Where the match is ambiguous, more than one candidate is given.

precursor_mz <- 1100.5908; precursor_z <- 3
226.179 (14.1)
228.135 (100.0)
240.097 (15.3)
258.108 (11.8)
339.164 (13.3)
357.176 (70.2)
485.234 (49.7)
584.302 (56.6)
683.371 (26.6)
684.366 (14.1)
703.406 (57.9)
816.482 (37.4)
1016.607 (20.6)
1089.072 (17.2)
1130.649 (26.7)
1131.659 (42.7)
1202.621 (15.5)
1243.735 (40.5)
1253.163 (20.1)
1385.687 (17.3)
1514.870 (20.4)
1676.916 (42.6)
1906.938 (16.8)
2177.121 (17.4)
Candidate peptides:
#1 NIEQVVLTNIGNVNDYGNVINTVISNINKK (probable, 90%)
Molecular formula: C143H239N41O48
Calculated monoisotopic mass: 3298.7521 Da
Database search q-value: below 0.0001
Taxon: Saccharomyces cerevisiae
Measured neutral mass: 3298.751 Da
Peak labels: 703.406 y6, 816.482 y7, 1016.607 y9, 1130.649 y10, 1243.735 y11, 1676.916 y15, 228.135 b2, 357.176 b3, 485.234 b4, 584.302 b5, 683.371 b6, 339.164 b3-H2O, 240.097 int. EQ-H2O, 258.108 int. EQ

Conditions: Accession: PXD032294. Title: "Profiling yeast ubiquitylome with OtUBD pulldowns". The material is from Saccharomyces cerevisiae. Recorded for this sample: material: whole cell lysate, affinity pulldown eluate; medium: YPD; time: mid-exponential phase. enzyme=trypsin. Instrument for these spectra: Q Exactive.